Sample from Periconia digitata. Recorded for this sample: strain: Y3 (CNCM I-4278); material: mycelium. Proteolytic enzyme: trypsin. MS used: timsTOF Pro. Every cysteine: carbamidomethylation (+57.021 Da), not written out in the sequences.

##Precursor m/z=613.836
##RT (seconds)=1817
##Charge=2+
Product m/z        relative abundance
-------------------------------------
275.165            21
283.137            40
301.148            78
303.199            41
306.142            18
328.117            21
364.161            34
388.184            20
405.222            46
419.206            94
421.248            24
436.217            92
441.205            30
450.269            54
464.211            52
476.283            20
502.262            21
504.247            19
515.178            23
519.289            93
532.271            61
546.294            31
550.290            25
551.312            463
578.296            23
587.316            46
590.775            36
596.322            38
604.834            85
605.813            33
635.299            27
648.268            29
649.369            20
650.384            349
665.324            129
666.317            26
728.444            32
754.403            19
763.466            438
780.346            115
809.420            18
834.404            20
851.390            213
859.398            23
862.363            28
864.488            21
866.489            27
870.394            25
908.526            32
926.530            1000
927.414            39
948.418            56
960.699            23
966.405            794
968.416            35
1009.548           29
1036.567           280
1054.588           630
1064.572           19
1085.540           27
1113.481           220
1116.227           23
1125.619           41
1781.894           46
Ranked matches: {"TAQYLVTFGVK": 0.99}
Mods: none; Calculated monoisotopic mass: 1225.6707 Da; Backbone bonds with an ion: 8 of 10; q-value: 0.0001; Taxon: Periconia digitata; Order not fixed by the main ion series: G9-K11
Assigned peaks: b3-H2O (283.137) | b3 (301.148) | y3 (303.199) | int. TFG (306.142) | a4 (436.217) | y4 (450.269) | b4 (464.211) | y9-NH3^2 (519.289) | y5 (551.312) | prec-H2O^2 (604.834) | y6 (650.384) | y7 (763.466) | y8-H2O (908.526) | y8 (926.530) | y9-H2O (1036.567) | y9 (1054.588) | y10 (1125.619)